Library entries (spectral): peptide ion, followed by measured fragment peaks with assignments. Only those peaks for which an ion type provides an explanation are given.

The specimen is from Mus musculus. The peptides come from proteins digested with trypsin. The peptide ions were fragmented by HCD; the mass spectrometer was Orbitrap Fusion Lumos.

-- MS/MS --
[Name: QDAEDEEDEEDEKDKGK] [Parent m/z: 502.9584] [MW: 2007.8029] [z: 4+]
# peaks
596.771; 100.0 y10^2+
245.076; 44.9 internal ED
539.255; 44.2 y9^2+
129.101; 43.4 y1-H2O
652.290; 42.0 y11-H2O^2+
541.188; 39.6 b5-H2O
474.735; 30.8 y8^2+
204.133; 30.5 y2
661.294; 27.8 y11^2+
530.251; 27.3 y9-H2O^2+
587.763; 26.5 y10-H2O^2+
465.730; 23.6 y8-H2O^2+
332.229; 23.5 y3
559.201; 23.3 b5
217.082; 20.8 internal ED-CO
298.102; 20.4 b3-NH3
315.130; 19.8 b3
444.168; 19.5 b4
426.161; 18.6 b4-H2O
227.065; 18.3 b2-NH3
819.415; 17.1 y7
948.462; 16.7 y8
447.257; 16.4 y4
356.108; 16.1 internal EDE-H2O
688.233; 15.8 b6
244.093; 14.4 b2
201.085; 13.8 internal AE
704.392; 12.6 y6
374.119; 12.3 internal EDE
716.817; 11.9 y12-H2O^2+
147.113; 11.9 y1
670.233; 11.6 b6-H2O
343.693; 11.4 y6-H2O^2+
130.086; 11.0 y1-NH3
P(correct): 99%

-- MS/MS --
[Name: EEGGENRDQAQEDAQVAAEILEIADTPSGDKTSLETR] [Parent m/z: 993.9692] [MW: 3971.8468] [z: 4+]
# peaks
1109.068; 100.0 y21^2+
1073.551; 48.3 y20^2+
1158.593; 46.8 y22^2+
916.965; 41.7 y17^2+
1190.610; 41.5 y11
829.340; 37.9 b15^2+
1038.031; 36.8 y19^2+
973.506; 32.3 y18^2+
795.903; 31.8 y15^2+
860.427; 26.1 y16^2+
1291.650; 23.0 y12
878.866; 23.0 b16^2+
646.328; 22.7 y12^2+
739.859; 19.7 y14^2+ isotope
729.796; 18.9 b13^2+
869.871; 18.7 b16-H2O^2+
703.840; 18.2 y13^2+
765.312; 18.1 b14^2+
1068.435; 17.9 b10-H2O
276.165; 17.8 y2
772.335; 17.5 b7
385.207; 17.2 internal AAEI
200.102; 16.2 internal QA
1086.449; 16.2 b10
1477.696; 15.7 y14
997.403; 15.3 b9-H2O
534.719; 15.2 b10-H2O^2+
1222.636; 15.2 y23^2+
721.275; 15.2 b13-NH3^2+
1015.415; 14.2 b9
834.463; 13.5 y7
820.835; 13.4 b15-NH3^2+
315.130; 13.4 internal DQA
444.172; 13.0 b8^2+
739.358; 12.9 y14^2+
599.252; 12.9 b11-NH3^2+
373.136; 12.3 b4
201.123; 12.2 internal SL
905.887; 11.8 b17-NH3^2+
241.081; 11.7 b2-H2O
595.803; 11.6 y11^2+
299.171; 11.2 internal AQV
1406.697; 11.1 y13
914.403; 11.1 b17^2+
756.316; 11.0 b14-H2O^2+
1100.081; 10.7 y21-H2O^2+
356.221; 10.7 internal EIL
173.128; 10.4 internal SL-CO
243.133; 10.1 internal EI
1197.488; 10.0 b11-NH3
231.096; 10.0 a2
607.762; 9.7 b11^2+
756.798; 9.6 b14-NH3^2+
P(correct): 99%

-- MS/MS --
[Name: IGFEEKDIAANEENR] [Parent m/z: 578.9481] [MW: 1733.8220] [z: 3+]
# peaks
732.319; 100.0 y6
803.356; 90.6 y7
661.281; 79.7 y5
811.367; 73.0 y14^2+
120.079; 64.3 imm. F
547.241; 42.0 y4
819.375; 36.8 b7
1031.460; 31.2 y9
171.111; 31.0 b2
418.199; 27.9 y3
289.158; 24.4 y2
175.117; 23.8 y1
916.433; 22.9 y8
802.857; 18.8 y14-NH3^2+
700.814; 14.7 y12-NH3^2+
644.806; 14.1 y11^2+
P(correct): 99%

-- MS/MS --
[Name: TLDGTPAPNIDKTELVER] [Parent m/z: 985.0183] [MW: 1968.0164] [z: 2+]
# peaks
741.402; 100.0 y13^2+
657.357; 72.4 y11^2+
1481.797; 48.9 y13
1313.708; 47.0 y11
976.013; 29.3 prec-H2O^2+
820.439; 23.2 y15^2+
877.948; 21.0 y16^2+
874.497; 16.4 y7
989.528; 15.0 y8
187.143; 14.5 a2
470.225; 13.9 b5-H2O
692.875; 9.3 y12^2+
638.316; 9.0 b7-H2O
811.433; 8.8 y15-H2O^2+
791.927; 8.6 y14^2+
746.404; 6.9 y6
488.235; 6.5 b5
215.138; 6.5 b2
516.316; 5.9 y4
304.161; 5.9 y2
1384.737; 5.7 y12
330.168; 5.6 b3
608.302; 5.0 internal PAPNID
648.846; 4.7 y11-NH3^2+
868.940; 4.7 y16-H2O^2+
369.177; 4.5 b4-H2O
175.119; 4.5 y1
274.103; 4.5 internal DGT
387.185; 4.2 b4
169.097; 4.1 internal PA
460.241; 3.9 a5
325.184; 3.4 internal PNI
386.199; 3.1 y3-NH3
440.213; 2.6 internal PNID
312.156; 2.6 b3-H2O
P(correct): 99%